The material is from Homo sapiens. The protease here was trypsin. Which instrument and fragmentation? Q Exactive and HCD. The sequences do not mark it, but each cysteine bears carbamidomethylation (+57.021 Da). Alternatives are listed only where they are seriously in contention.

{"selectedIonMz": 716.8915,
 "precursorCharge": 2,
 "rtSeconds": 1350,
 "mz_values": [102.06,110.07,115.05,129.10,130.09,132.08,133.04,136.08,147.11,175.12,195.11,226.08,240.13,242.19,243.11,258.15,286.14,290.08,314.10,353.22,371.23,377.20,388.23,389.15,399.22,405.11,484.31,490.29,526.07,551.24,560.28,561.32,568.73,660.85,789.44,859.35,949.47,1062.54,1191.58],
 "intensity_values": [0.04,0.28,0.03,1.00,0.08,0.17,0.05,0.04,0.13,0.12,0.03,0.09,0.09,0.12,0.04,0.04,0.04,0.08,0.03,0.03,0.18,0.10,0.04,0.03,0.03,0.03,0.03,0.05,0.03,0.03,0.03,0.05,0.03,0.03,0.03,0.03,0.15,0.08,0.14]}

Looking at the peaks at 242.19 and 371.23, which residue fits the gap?
A residue mass of 129.04, that of glutamate (E), matches the observed gap of 129.04.

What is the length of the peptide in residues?
12 residues in total.

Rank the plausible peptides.
LKEICEVALTEK
Posterior probability: 0.99

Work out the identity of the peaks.
102.06 → immonium E
129.10 → y1-H2O
130.09 → y1-NH3
133.04 → immonium C(cam)
147.11 → y1
242.19 → b2
258.15 → y2-H2O
353.22 → b3-H2O
371.23 → b3
377.20 → y3
389.15 → internal CEV
484.31 → b4
490.29 → y4
561.32 → y5
789.44 → y7
949.47 → y8
1191.58 → y10

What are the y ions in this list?
y1, y3, y4, y5, y7, y8 and y10.

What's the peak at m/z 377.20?
m/z: 377.20 | Ion: y3 | Description: the last 3 residues (TEK), charge 1+

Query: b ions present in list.
b2, b3 and b4.

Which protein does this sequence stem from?
Inhibitor of Bruton tyrosine kinase (IBTK, Q9P2D0), residues 859 to 870.